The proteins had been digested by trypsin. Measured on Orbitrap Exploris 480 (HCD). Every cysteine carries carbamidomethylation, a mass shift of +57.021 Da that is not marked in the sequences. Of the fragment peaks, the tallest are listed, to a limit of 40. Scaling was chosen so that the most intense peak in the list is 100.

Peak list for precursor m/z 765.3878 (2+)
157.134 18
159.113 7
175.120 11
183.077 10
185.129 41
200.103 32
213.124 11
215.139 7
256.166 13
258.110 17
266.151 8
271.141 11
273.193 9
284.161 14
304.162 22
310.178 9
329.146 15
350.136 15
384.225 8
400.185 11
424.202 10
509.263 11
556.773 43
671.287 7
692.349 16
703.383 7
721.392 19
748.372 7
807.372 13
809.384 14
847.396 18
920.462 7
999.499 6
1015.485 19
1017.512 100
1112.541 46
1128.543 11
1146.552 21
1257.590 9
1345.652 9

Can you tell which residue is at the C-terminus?
K, lysine.

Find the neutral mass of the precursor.
Taking the proton mass 1.00728 off the m/z and then multiplying by 2 gives 1528.761 Da.

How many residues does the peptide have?
It contains 14 residues.

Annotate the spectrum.
157.134 [a2+]; 185.129 [b2+]; 200.103 [internal-AQ]; 256.166 [b3+]; 258.110 [internal-QE]; 271.141 [internal-AAQ]; 329.146 [internal-AQE]; 384.225 [b4+]; 400.185 [internal-AAQE]; 509.263 [y9++]; 671.287 [internal-PLDTED]; 692.349 [y6+]; 807.372 [y7+]; 920.462 [y8+]; 999.499 [y9-H2O+]; 1017.512 [y9+]; 1128.543 [y10-H2O+]; 1146.552 [y10+]; 1257.590 [y11-NH3+]; 1345.652 [y12+]

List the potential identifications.
IAAQEPLDTEDSLK
Conf.: 99%

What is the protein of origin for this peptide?
BRO1 domain-containing protein (A0A8R1WH06), residues 129 to 142.

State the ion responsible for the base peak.
Ion: y9+. m/z: 1017.512. Corresponds to the last 9 residues (PLDTEDSLK), charge 1+.

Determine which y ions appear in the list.
y6, y7, y8, y9, y10 and y12.

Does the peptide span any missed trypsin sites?
There are none.